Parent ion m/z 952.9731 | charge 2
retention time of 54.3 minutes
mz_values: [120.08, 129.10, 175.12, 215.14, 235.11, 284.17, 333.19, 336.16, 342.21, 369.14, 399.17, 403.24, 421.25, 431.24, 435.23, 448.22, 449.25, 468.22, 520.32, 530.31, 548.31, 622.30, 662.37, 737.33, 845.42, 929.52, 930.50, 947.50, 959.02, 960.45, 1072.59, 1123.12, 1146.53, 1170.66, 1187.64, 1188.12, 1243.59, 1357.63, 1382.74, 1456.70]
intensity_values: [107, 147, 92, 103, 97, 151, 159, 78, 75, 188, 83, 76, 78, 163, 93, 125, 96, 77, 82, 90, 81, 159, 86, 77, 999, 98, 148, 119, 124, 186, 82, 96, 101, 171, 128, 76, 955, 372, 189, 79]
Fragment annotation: 175.12 is y1 +R; 333.19 is y3 +AS; 448.22 is y4 +D; 845.42 is y8; 960.45 is y9 +D; 1146.53 is y10 +W; 1243.59 is y11 +P; 622.30 is y11++; 1357.63 is y12 +N; 1456.70 is y13 +V; 215.14 is b2 +LT; 449.25 is b4 +SF; 548.31 is b5 +V; 284.17 is b3-H2O; 431.24 is b4-H2O; 530.31 is b5-H2O; 421.25 is a4; 520.32 is a5; 235.11 is internal-SF; 336.16 is internal-TSF; 399.17 is internal-PWD; 435.23 is internal-TSFV; 120.08 is imm F
Rank 1: LTSFVNPWDPNSVDASR, very strong, 99%
Modified residues: none; Chemical formula: C84H125N23O28; Precursor mass error: +13.2 ppm; Bond coverage: 10 of 16; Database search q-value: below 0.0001; Precursor neutral mass: 1903.932 Da; Order taken from the database: L1-T2, S3-F4, P10-V13, A15-S16

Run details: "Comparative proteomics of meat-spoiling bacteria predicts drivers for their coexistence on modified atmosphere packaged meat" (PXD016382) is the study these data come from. Enzyme used for proteolysis: trypsin. Instrument used: Q Exactive HF-X. Fragmentation used: HCD.